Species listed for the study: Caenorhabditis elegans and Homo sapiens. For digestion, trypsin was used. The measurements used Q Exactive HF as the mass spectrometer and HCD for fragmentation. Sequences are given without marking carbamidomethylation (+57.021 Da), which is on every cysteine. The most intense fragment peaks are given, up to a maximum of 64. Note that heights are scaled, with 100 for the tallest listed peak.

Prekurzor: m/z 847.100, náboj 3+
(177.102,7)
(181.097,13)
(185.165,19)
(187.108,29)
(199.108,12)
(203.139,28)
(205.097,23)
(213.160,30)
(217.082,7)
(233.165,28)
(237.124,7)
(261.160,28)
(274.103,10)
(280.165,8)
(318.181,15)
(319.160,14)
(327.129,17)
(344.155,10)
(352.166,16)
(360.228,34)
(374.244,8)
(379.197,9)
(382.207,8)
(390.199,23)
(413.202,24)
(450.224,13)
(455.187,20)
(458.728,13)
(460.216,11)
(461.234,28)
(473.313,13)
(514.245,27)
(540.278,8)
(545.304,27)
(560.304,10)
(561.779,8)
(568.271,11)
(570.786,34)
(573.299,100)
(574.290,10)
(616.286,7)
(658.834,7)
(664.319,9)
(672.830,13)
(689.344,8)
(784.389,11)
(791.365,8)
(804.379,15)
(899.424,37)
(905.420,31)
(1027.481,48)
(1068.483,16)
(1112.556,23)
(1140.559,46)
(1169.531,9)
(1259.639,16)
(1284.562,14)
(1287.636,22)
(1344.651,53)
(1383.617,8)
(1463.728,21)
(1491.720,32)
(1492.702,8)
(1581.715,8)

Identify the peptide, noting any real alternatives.
VLFILTDGVPTVDTYTDEVAAGDK, firm

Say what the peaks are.
ion	m/z
a2	185.165
b2	213.160
int(TDG)	274.103
y3	319.160
b3	360.228
int(LFI)	374.244
y4	390.199
int(PTVD)	413.202
y5	461.234
b4	473.313
y6	560.304
y7	689.344
y15++	791.365
y8	804.379
y9	905.420
y10	1068.483
y11	1169.531
y12	1284.562
y13	1383.617
y15	1581.715